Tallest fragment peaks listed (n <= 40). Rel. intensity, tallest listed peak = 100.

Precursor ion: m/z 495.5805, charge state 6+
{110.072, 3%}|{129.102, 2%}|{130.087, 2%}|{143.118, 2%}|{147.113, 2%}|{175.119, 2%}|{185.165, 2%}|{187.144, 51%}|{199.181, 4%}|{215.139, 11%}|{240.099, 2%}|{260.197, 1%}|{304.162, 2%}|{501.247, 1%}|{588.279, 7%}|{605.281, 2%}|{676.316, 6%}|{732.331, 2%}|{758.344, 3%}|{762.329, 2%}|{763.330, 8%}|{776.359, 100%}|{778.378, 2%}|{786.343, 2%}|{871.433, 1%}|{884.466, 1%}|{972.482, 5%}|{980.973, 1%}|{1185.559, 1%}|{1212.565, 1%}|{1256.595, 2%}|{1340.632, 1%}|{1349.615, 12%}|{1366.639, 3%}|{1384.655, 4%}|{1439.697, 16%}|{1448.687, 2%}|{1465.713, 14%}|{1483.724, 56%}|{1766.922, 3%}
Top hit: TVMIDESLSSDDPDSYVTLTVVRSPGGK, probability 60% / something unlisted, probability 40%
Precursor neutral mass: 2967.439 Da
Fragment ions: 147.113 (y1), 1384.655 (y26^2), 776.359 (b7), 129.102 (y1-18), 130.087 (y1-17), 758.344 (b7-18), 871.433 (b8-18)

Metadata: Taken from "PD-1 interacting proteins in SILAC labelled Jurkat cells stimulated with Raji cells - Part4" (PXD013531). The biological source of the sample is Homo sapiens. Protease: trypsin. For these measurements the instrument was Orbitrap Fusion Lumos. Fragment m/z values are singly charged equivalents where a charge could be assigned, and as recorded otherwise.